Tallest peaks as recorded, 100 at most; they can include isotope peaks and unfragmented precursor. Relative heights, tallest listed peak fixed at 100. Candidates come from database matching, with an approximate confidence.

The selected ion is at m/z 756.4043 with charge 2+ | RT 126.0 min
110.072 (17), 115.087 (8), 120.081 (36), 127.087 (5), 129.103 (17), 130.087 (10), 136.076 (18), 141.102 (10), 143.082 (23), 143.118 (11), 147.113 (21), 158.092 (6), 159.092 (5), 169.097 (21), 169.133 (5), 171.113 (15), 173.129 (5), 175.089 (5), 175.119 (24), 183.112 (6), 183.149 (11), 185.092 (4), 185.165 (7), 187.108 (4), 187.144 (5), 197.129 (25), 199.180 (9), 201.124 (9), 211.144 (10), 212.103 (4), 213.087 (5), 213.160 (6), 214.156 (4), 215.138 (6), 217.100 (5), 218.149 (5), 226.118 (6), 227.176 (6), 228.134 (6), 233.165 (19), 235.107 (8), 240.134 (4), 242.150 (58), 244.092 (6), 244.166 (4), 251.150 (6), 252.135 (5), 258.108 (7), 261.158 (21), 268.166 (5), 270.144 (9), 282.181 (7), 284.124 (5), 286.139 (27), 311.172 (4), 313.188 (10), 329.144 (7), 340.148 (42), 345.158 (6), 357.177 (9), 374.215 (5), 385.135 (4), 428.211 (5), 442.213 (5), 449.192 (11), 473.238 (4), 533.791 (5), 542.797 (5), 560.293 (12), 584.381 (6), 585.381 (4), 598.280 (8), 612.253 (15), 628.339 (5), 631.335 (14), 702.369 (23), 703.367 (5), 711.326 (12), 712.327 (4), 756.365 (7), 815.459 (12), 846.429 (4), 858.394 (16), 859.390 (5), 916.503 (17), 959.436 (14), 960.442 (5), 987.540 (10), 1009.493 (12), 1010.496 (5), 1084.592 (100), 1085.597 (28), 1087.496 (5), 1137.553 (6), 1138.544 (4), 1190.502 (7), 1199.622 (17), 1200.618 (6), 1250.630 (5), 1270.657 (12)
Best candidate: AAVADPATLAAWAQR, probability 0.99
Modified residues: none
Mass error: +3.2 ppm
Explained intensity: 42%
Backbone bonds with an ion: 12 of 14
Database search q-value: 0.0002
Taxon: Caenorhabditis elegans
Observed mass: 1510.794 Da
Residues the ladder does not order: A13-Q14
Ion assignments:
y1 +R 175.12
y3 +AQ 374.22
y4 +W 560.29
y5 +A 631.34
y6 +A 702.37
y7 +L 815.46
y8 +T 916.50
y9 +A 987.54
y10 +P 1084.59
y10²⁺ 542.80
y11 +D 1199.62
y12 +A 1270.66
b2 +AA 143.08
b3 +V 242.15
b4 +A 313.19
b5 +D 428.21
y1-NH3 158.09
y10-H2O²⁺ 533.79
a2 115.09
a3 214.16
internal PAT-H2O 252.14
internal PAT 270.14
internal ADP 284.12
internal VAD 286.14
internal AVAD 357.18
W immonium 159.09
y6 isotope 703.37
y10 isotope 1085.60
y11 isotope 1200.62

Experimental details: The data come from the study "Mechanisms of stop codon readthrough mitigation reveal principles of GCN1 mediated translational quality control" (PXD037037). The study covers Caenorhabditis elegans and Homo sapiens. The protease used was trypsin. Setup: Q Exactive HF, HCD.